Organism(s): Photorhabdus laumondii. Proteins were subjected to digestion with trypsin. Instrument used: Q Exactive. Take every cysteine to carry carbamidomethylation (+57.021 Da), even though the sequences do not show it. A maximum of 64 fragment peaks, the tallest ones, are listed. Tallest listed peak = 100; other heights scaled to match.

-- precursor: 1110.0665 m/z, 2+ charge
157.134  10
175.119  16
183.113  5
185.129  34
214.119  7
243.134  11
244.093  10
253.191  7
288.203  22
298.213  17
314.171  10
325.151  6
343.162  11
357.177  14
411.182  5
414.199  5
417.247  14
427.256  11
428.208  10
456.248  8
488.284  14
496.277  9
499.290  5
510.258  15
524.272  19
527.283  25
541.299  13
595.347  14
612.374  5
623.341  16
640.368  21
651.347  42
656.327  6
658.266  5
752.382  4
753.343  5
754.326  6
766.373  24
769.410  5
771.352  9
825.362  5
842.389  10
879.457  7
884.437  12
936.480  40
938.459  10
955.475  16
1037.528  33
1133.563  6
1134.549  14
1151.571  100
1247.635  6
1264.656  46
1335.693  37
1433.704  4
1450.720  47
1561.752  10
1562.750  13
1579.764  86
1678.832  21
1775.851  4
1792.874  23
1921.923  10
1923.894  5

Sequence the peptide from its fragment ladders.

Precursor m/z 1110.0665, charge 2+, neutral mass 2218.118 Da.

With water plus a proton (19.018) as the starting point, the y ladder from the C-terminus reads:
y1 175.119: +156.101 = R
y2 288.203: +113.084 = L/I
y3 417.247: +129.044 = E
y4 488.284: +71.037 = A
y5 651.347: +163.063 = Y
y6 766.373: +115.026 = D
y7 879.457: +113.084 = L/I
y8 936.480: +57.023 = G
y9 1037.528: +101.048 = T
y10 1151.571: +114.043 = N
y11 1264.656: +113.085 = L/I
y12 1335.693: +71.037 = A
y13 1450.720: +115.027 = D
y14 1579.764: +129.044 = E
y15 1678.832: +99.068 = V
y16 1792.874: +114.042 = N
y17 1921.923: +129.049 = E
How far from the last y ion to MH+? 297.20 = an open gap

The b ladder begins at 1.007 (a proton) and is read from the N-terminus:
b2 185.129: +184.122 = tentatively A + L/I, order unknown
b3 298.213: +113.084 = L/I
b4 427.256: +129.043 = E
b5 541.299: +114.043 = N
b6 640.368: +99.069 = V
b7 769.410: +129.042 = E
b8 884.437: +115.027 = D
b9 955.475: +71.038 = A

Putting the steps together: [gap 184.122]LENVEDALNTGLDYAELR. This is not a full sequence. L = Leu or Ile.

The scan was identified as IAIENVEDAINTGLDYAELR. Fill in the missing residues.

184.122 Da is IA, whose residues add up to 184.121.
Total: 2218.112 Da calculated, 2218.118 Da from the precursor.

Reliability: very high, 99%
Fragment assignments:
157.134: a2
175.119: y1
185.129: b2
214.119: int(NV)
243.134: int(IE)
244.093: int(EN)
288.203: y2
298.213: b3
314.171: int(AIE)
325.151: int(ENV-H2O)
343.162: int(ENV)
357.177: int(IEN)
414.199: int(DAIN)
417.247: y3
427.256: b4
428.208: int(AIEN)
456.248: int(IENV)
488.284: y4
524.272: b5-NH3
541.299: b5
612.374: a6
623.341: b6-NH3
640.368: b6
651.347: y5
752.382: b7-NH3
766.373: y6
769.410: b7
879.457: y7
884.437: b8
936.480: y8
955.475: b9
1037.528: y9
1133.563: y10-H2O
1134.549: y10-NH3
1151.571: y10
1247.635: y11-NH3
1264.656: y11
1335.693: y12
1433.704: y13-NH3
1450.720: y13
1561.752: y14-H2O
1562.750: y14-NH3
1579.764: y14
1678.832: y15
1775.851: y16-NH3
1792.874: y16
1921.923: y17